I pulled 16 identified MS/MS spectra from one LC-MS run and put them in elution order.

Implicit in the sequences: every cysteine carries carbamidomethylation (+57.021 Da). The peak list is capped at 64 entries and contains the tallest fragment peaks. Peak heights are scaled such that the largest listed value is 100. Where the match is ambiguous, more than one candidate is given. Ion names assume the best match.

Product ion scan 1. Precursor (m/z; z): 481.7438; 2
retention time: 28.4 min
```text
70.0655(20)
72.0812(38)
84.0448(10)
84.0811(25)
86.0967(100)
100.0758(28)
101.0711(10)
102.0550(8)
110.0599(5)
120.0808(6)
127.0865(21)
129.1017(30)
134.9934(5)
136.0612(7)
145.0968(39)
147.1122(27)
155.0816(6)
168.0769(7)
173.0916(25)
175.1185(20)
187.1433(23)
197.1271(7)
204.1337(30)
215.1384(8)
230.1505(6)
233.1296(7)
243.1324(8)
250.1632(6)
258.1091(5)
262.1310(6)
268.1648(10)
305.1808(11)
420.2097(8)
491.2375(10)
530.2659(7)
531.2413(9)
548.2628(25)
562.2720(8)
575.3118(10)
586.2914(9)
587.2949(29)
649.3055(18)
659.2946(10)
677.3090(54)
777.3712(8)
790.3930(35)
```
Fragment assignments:
  147.1122 y(1)
  305.1808 y(3)
  420.2097 y(4)
  548.2628 y(5)
  677.3090 y(6)
  790.3930 y(7)
  173.0916 b(2)
  129.1017 y(1)-18
  531.2413 y(5)-17
  659.2946 y(6)-18
  155.0816 b(2)-18
  268.1648 b(3)-18
  145.0968 a(2)
  187.1433 TL-28 internal
  197.1271 TL-18 internal
  215.1384 TL internal
  243.1324 LE internal
  258.1091 EQ internal
  84.0448 imm(E-18)
  84.0811 imm(K-17)
  86.0967 imm(L/I)
  101.0711 imm(Q)
  102.0550 imm(E)
Best hit: ATLEQDSAK
Reliability: 99%

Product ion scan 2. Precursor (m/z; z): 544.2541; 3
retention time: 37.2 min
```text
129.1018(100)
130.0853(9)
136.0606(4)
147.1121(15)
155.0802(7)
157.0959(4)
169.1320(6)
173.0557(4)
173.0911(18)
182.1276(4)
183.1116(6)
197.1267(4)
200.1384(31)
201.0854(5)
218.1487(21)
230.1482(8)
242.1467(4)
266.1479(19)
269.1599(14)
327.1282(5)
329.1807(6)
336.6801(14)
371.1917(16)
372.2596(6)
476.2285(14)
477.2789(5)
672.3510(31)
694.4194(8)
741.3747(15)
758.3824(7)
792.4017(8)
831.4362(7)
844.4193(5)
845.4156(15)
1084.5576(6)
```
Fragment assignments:
  147.1121 y(1)
  218.1487 y(2)
  476.2285 y(4)
  672.3510 y(6)
  336.6801 y(6)^2
  200.1384 b(2)
  792.4017 b(7)
  129.1018 y(1)-18
  130.0853 y(1)-17
  329.1807 y(3)-18
  741.3747 y(7)-98
  371.1917 y(7)-98^2
  182.1276 b(2)-18
  183.1116 b(2)-17
  269.1599 b(3)-98
  694.4194 b(7)-98
  169.1320 PV-28 internal
  173.0911 EA-28 internal
  197.1267 PV internal
  201.0854 EA internal
  230.1482 TK internal
Best hit: AKS[+79.9663]PVTKS[+79.9663]PVEEAK
Reliability: 95%
Competing matches: AKSPVT[+79.9663]KS[+79.9663]PVEEAK, probability 5%
Too few site-determining ions to place the modification firmly.

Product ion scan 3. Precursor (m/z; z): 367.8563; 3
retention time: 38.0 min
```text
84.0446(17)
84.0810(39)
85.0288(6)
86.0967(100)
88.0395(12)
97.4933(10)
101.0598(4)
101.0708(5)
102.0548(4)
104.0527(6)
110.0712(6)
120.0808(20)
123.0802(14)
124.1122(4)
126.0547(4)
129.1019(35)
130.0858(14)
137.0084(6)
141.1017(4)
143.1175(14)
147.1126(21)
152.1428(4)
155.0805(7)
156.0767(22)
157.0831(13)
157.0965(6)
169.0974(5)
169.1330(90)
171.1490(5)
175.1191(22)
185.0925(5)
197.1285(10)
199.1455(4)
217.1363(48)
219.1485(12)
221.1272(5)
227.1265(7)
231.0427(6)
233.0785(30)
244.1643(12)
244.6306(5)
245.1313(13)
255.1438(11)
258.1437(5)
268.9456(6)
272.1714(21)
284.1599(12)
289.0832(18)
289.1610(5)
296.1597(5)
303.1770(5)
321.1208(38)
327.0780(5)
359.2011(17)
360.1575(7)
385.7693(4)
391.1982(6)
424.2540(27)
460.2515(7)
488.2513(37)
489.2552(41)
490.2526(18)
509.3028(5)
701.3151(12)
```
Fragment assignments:
  175.1191 y(1)
  272.1714 y(2)
  359.2011 y(3)
  460.2515 y(4)
  185.0925 b(2)
  284.1599 b(3)
  255.1438 y(2)-17
  701.3151 y(7)-18
  157.0965 a(2)
  88.0395 imm(D)
Best hit: SPVVSGDTSPR
Reliability: 90%

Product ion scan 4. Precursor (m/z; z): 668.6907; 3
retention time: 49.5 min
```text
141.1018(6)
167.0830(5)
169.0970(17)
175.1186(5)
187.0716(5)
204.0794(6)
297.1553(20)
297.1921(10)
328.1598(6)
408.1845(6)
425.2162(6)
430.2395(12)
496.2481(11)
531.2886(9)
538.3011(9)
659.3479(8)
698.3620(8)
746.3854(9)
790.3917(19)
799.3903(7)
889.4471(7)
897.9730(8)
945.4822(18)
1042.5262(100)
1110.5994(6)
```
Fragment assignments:
  175.1186 y(1)
  430.2395 y(4)
  531.2886 y(5)
  659.3479 y(6)
  945.4822 y(9)
  1042.5262 y(10)
  698.3620 y(14)^2
  538.3011 b(5)
  746.3854 b(8)-17
  141.1018 PA-28 internal
  169.0970 PA internal
  297.1553 PAQ internal
  297.1921 PAK internal
  328.1598 AQQ internal
  425.2162 PAQQ internal
  496.2481 PAQQA internal
Best hit: IPAQQAGPAKPSAQQTGPTR
Reliability: 90%
Protein match: Protein piccolo (PCLO, F7HKA9)
Position in protein: 449-468
Protein's organism: Macaca mulatta

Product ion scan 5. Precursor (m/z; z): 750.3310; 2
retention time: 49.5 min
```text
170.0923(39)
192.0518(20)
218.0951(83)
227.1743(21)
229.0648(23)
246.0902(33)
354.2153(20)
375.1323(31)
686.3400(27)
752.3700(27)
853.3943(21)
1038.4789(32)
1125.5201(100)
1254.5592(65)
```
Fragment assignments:
  752.3700 y(6)
  1038.4789 y(9)
  1125.5201 y(10)
  1254.5592 y(11)
  246.0902 b(2)
  375.1323 b(3)
  229.0648 b(2)-17
  218.0951 a(2)
Best hit: NMESANTNAYTQR
Reliability: 90%
Protein match: Leucine zipper protein 1 (LUZP1, A0A1D5Q724)
Position in protein: 943-955
Protein's organism: Macaca mulatta

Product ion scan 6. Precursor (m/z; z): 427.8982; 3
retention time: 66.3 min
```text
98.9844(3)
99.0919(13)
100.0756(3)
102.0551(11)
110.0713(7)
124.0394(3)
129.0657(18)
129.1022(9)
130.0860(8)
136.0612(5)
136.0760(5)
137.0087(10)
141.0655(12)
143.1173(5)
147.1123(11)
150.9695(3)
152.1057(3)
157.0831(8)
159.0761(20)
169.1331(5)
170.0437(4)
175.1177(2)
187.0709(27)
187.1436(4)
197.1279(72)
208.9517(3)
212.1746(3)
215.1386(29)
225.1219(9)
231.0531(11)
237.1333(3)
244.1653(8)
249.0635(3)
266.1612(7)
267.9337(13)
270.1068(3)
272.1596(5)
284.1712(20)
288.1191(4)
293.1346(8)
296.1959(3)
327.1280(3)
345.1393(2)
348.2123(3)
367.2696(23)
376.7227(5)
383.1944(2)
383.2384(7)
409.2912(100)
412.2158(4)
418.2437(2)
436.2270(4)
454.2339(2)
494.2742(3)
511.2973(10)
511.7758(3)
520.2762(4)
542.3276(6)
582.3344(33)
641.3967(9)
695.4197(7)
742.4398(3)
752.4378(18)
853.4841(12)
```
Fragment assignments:
  147.1123 y(1)
  284.1712 y(2)
  383.2384 y(3)
  511.2973 y(4)
  582.3344 y(5)
  695.4197 y(6)
  348.2123 y(6)^2
  752.4378 y(7)
  376.7227 y(7)^2
  853.4841 y(8)
  520.2762 y(10)^2
  129.1022 y(1)-18
  130.0860 y(1)-17
  266.1612 y(2)-18
  494.2742 y(4)-17
  418.2437 y(8)-18^2
  225.1219 b(2)-18
  102.0551 a(1)
  215.1386 a(2)
  272.1596 a(3)
  270.1068 GET-18 internal
  288.1191 GET internal
  345.1393 GETG internal
  436.2270 AQVH internal
  110.0713 imm(H)
Best hit: EIGETGLAQVHK
Reliability: 99%

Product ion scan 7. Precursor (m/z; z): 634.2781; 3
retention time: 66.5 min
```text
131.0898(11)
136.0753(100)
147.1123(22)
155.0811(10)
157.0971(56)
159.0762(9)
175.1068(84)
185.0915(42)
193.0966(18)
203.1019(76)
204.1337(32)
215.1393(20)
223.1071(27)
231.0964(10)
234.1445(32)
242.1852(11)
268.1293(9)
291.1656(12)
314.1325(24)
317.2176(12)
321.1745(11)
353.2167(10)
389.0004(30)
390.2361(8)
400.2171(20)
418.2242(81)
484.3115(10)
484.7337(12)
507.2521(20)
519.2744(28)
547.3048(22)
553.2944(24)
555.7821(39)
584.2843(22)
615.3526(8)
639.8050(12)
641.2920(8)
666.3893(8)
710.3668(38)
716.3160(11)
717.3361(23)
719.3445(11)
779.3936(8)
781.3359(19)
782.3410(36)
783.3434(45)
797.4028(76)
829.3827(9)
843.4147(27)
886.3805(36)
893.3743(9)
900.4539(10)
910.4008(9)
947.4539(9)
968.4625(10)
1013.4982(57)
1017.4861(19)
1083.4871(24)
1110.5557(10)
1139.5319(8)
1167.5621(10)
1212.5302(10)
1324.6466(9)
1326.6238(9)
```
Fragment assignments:
  147.1123 y(1)
  204.1337 y(2)
  317.2176 y(3)
  547.3048 y(5)
  710.3668 y(6)
  797.4028 y(7)
  1017.4861 y(9)
  203.1019 b(2)
  418.2242 b(4)
  717.3361 b(7)
  779.3936 y(7)-18
  185.0915 b(2)-18
  157.0971 b(3)-18^2
  400.2171 b(4)-18
  175.1068 a(2)
  390.2361 a(4)
  215.1393 TI internal
  231.0964 ET internal
  136.0753 imm(Y)
Best hit: TTKSPSDS[+79.9663]GYSYETIGK
Reliability: 90%

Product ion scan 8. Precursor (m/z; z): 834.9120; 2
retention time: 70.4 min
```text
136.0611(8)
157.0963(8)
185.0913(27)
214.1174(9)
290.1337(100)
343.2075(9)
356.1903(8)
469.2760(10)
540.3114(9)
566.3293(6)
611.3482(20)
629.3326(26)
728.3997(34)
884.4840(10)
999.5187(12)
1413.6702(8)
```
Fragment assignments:
  290.1337 y(3)
  214.1174 b(3)
  469.2760 b(6)
  540.3114 b(7)
  611.3482 b(8)
  157.0963 PS-28 internal
  185.0913 PS internal
Best hit: AAALAAAAAQDPAASGAPSS
Reliability: 90%

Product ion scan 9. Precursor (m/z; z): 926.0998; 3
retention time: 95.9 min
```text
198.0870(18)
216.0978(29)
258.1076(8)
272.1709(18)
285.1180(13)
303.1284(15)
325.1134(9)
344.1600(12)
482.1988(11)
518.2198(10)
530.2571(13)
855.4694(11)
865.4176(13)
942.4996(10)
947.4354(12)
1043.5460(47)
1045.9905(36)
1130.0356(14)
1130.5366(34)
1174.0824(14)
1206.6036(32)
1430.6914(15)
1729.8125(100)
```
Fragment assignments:
  272.1709 y(2)
  855.4694 y(7)
  942.4996 y(8)
  1043.5460 y(9)
  1206.6036 y(10)
  1430.6914 y(12)
  1729.8125 y(15)
  865.4176 y(15)^2
  1045.9905 y(18)^2
  1130.0356 y(20)^2
  216.0978 b(3)
  303.1284 b(4)
  518.2198 b(6)
  198.0870 b(3)-18
  285.1180 b(4)-18
  258.1076 EQ internal
  530.2571 PAPTY internal
  1130.5366 y(20)^2 isotope
Best hit: GSASQSPAPTYPSDSHYTSLEQNVPR
Reliability: 90%

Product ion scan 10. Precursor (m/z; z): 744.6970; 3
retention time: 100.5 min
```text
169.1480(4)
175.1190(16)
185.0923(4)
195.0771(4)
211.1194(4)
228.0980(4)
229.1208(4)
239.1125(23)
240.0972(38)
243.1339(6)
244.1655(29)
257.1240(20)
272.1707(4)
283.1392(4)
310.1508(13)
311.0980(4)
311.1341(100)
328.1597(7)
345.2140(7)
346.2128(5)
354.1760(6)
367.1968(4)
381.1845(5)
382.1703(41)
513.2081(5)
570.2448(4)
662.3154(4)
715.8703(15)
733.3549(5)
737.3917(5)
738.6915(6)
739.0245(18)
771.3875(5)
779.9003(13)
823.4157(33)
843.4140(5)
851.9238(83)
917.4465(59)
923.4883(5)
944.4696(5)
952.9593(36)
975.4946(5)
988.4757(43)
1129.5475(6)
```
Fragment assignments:
  175.1190 y(1)
  715.8703 y(13)^2
  779.9003 y(14)^2
  823.4157 y(15)^2
  851.9238 y(16)^2
  917.4465 y(17)^2
  952.9593 y(18)^2
  988.4757 y(19)^2
  257.1240 b(2)
  328.1597 b(3)
  1129.5475 y(10)-17
  771.3875 y(14)-17^2
  843.4140 y(16)-17^2
  239.1125 b(2)-18
  240.0972 b(2)-17
  310.1508 b(3)-18
  311.1341 b(3)-17
  381.1845 b(4)-18
  382.1703 b(4)-17
  513.2081 b(5)-17
  738.6915 prec-18^3
  739.0245 prec-17^3
Best hit: QQAAMGSQGNLSAEVEQATRR
Reliability: 90%

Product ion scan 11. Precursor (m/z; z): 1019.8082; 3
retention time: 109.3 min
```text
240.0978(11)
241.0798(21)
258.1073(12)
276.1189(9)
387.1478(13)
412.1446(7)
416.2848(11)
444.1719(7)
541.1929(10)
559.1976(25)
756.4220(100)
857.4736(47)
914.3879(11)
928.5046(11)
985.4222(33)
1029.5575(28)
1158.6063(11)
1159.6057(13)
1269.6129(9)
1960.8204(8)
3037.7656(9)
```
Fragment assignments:
  416.2848 y(4)
  756.4220 y(7)
  857.4736 y(8)
  928.5046 y(9)
  1029.5575 y(10)
  1158.6063 y(11)
  387.1478 b(3)
  444.1719 b(4)
  559.1976 b(5)
  914.3879 b(8)
  985.4222 b(9)
  1269.6129 y(12)-17
  241.0798 b(2)-18
  541.1929 b(5)-18
  240.0978 EQ-18 internal
  258.1073 EQ internal
  1159.6057 y(11) isotope
Best hit: [+42.0106]-SEQGDLNQAIAEEGGTEQETATPENGIVK
Reliability: 90%

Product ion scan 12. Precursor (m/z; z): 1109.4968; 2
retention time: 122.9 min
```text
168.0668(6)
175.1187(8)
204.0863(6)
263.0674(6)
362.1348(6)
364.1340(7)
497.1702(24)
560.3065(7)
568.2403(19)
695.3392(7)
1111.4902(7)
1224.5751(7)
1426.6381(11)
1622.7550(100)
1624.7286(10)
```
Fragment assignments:
  175.1187 y(1)
  695.3392 y(5)
  1111.4902 y(9)
  1224.5751 y(10)
  1426.6381 y(12)
  1622.7550 y(14)
  497.1702 b(4)
  364.1340 b(3)-18
  263.0674 M[+15.9949]D internal
Best hit: FSM[+15.9949]DVPVSDLAETDEIYDR
Reliability: 90%

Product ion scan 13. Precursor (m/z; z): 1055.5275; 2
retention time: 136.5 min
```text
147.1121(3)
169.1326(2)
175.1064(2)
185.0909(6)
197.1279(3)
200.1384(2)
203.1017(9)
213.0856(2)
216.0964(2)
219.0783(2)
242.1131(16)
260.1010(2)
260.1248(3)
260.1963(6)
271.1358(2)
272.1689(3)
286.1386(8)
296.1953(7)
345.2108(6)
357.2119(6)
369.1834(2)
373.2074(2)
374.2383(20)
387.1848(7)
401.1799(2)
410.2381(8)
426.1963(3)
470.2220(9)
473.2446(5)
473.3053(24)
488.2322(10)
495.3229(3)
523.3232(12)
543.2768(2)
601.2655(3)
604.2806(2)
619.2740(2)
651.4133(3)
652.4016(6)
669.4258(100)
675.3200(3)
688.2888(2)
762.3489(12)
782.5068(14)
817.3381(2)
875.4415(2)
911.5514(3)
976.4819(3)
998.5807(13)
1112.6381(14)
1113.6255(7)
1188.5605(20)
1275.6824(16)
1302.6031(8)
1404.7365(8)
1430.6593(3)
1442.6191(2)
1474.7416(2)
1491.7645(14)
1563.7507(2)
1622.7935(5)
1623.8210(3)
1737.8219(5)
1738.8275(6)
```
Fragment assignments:
  147.1121 y(1)
  260.1963 y(2)
  374.2383 y(3)
  473.3053 y(4)
  669.4258 y(6)
  782.5068 y(7)
  911.5514 y(8)
  998.5807 y(9)
  1112.6381 y(10)
  1275.6824 y(11)
  1404.7365 y(12)
  1491.7645 y(13)
  1622.7935 y(14)
  1737.8219 y(15)
  203.1017 b(2)
  260.1248 b(3)
  373.2074 b(4)
  488.2322 b(5)
  619.2740 b(6)
  357.2119 y(3)-17
  652.4016 y(6)-17
  1474.7416 y(13)-17
  185.0909 b(2)-18
  242.1131 b(3)-18
  470.2220 b(5)-18
  601.2655 b(6)-18
  688.2888 b(7)-18
  817.3381 b(8)-18
  175.1064 a(2)
  345.2108 a(4)
  169.1326 PV-28 internal
  197.1279 PV internal
  219.0783 MS internal
  286.1386 GLD internal
  296.1953 PVV internal
  387.1848 TGLD internal
  410.2381 PVVN internal
  523.3232 PVVNL internal
  1738.8275 y(15) isotope
Best hit: TTGLDMSEYNSEIPVVNLK
Reliability: 99%

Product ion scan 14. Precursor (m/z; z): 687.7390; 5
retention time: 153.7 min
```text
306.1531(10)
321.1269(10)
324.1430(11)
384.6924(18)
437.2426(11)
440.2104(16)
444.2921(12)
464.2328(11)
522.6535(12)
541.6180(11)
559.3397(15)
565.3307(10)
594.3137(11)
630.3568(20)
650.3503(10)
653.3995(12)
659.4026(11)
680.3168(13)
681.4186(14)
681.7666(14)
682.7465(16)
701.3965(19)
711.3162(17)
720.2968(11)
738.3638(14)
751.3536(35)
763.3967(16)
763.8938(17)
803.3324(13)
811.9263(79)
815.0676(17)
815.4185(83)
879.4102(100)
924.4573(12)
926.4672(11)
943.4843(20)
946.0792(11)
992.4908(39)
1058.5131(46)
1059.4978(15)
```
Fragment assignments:
  444.2921 y(4)
  630.3568 y(6)
  701.3965 y(7)
  943.4843 y(10)
  1058.5131 y(11)
  650.3503 y(13)^2
  763.3967 y(15)^2
  811.9263 y(16)^2
  541.6180 y(16)^3
  738.3638 y(22)^3
  815.0676 y(24)^3
  306.1531 b(3)
  680.3168 b(6)
  751.3536 b(7)
  879.4102 b(8)
  440.2104 b(8)^2
  992.4908 b(9)
  926.4672 y(10)-17
  1059.4978 b(20)-18^2
  324.1430 HW internal
  565.3307 PPEIK internal
  763.8938 y(15)^2 isotope
Best hit: APHWTSAQLTEASAHSHPPEIKDQGGAGEGLVR
Reliability: 90%

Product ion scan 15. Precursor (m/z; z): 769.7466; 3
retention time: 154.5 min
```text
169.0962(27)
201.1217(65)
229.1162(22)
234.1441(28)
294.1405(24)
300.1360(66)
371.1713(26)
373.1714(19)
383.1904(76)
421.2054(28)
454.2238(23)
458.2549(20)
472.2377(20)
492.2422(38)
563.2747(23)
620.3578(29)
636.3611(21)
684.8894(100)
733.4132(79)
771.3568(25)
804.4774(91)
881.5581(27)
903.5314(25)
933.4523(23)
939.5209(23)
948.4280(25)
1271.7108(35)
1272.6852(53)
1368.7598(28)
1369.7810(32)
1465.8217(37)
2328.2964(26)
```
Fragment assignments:
  234.1441 y(2)
  620.3578 y(6)
  804.4774 y(8)
  1271.7108 y(13)
  636.3611 y(13)^2
  1368.7598 y(14)
  684.8894 y(14)^2
  1465.8217 y(15)
  733.4132 y(15)^2
  229.1162 b(2)
  472.2377 b(5)
  771.3568 b(8)
  383.1904 b(4)-18
  454.2238 b(5)-18
  201.1217 a(2)
  169.0962 AP internal
  300.1360 PAM internal
  371.1713 APAM internal
  421.2054 PPPE internal
  492.2422 PPPEA internal
Best hit: EVTAAPAMAPPPEAAVAITTALSK
Reliability: 90%

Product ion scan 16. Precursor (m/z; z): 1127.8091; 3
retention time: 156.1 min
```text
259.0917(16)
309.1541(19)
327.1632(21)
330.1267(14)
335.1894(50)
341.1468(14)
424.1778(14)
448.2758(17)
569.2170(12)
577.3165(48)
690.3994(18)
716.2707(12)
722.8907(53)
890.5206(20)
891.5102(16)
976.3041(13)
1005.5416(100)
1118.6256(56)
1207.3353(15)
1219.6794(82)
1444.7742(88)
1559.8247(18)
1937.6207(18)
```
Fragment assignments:
  335.1894 y(3)
  448.2758 y(4)
  577.3165 y(5)
  690.3994 y(6)
  890.5206 y(8)
  1005.5416 y(9)
  1118.6256 y(10)
  1219.6794 y(11)
  1444.7742 y(13)
  722.8907 y(13)^2
  1559.8247 y(14)
  330.1267 b(3)
  716.2707 b(7)
  1937.6207 b(18)
  569.2170 b(6)-18
  259.0917 EE internal
  309.1541 PQT-18 internal
  327.1632 PQT internal
  341.1468 DPQ internal
Best hit: EAEGAEEGGEEDDDEEMDPQTIDSLIELSTK
Reliability: 90%
Protein match: VGF nerve growth factor inducible (VGF, F6QHR1)
Position in protein: 431-461
Protein's organism: Macaca mulatta

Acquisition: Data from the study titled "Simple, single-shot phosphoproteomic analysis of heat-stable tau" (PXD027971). The study's record names Macaca mulatta and Rattus norvegicus. Recorded for this sample: material: dorsolateral prefrontal cortex; time: 7 years of age; age group: young; extract: heat-stable fraction, total lysate (unenriched). Peptides were generated by digestion with trypsin. Note that the instrument was Q Exactive.